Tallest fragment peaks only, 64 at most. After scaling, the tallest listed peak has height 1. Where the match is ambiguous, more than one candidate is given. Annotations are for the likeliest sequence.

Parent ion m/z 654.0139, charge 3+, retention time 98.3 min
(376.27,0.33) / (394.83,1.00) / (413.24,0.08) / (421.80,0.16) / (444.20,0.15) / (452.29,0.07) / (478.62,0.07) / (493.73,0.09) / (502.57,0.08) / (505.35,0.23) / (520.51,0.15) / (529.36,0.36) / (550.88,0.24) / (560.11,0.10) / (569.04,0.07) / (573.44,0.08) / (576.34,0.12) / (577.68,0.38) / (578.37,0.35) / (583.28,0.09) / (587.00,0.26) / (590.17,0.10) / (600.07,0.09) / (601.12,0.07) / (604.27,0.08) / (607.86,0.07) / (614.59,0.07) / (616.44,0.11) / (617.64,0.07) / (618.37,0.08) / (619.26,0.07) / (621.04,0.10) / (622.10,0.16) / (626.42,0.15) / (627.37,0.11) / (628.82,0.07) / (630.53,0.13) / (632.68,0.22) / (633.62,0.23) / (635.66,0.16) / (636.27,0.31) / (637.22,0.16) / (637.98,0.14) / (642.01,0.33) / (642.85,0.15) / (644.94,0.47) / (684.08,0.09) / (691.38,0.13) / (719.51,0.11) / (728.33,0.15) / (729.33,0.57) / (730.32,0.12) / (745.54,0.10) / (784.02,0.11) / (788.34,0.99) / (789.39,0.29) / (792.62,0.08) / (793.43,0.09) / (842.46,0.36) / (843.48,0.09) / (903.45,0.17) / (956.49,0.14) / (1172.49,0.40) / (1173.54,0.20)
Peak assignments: y1 +K[TMT6plex] 376.27, y2 +E 505.35, y3 +A 576.34, y4 +D 691.38, y5 +P 788.34, y5²⁺ 394.83, y6 +D 903.45, y6²⁺ 452.29, y9²⁺ +LNT 616.44, b5 729.33, b6 +L 842.46, b7 +N 956.49, b7²⁺ 478.62, b8²⁺ +T 529.36, b9 +D 1172.49, b9²⁺ 587.00, b10²⁺ +P 635.66, b12²⁺ +DA 728.33, y8-H2O²⁺ 550.88, b8-H2O²⁺ 520.51, b10-H2O²⁺ 626.42, b12-H2O²⁺ 719.51, b13-H2O²⁺ 784.02, b5 isotope 730.32, y5 isotope 789.39, b6 isotope 843.48, b9 isotope 1173.54
Sequence: [TMT6plex]-ESPSVLNTDPDAEK[TMT6plex], probability 99%
Formula: C78[13C]8H140N18[15N]2O31; Calculated monoisotopic mass: 1959.0202 Da; Precursor error: -0.2 ppm; Explained intensity: 57%; Cleavages seen: 9 of 13

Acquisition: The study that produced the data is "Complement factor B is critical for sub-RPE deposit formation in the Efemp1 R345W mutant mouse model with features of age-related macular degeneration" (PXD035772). Sample: Mus musculus. The digestion used trypsin. Spectra from Orbitrap Fusion Lumos, fragmentation method CID. The fragment scans are low resolution (about ±0.5 m/z).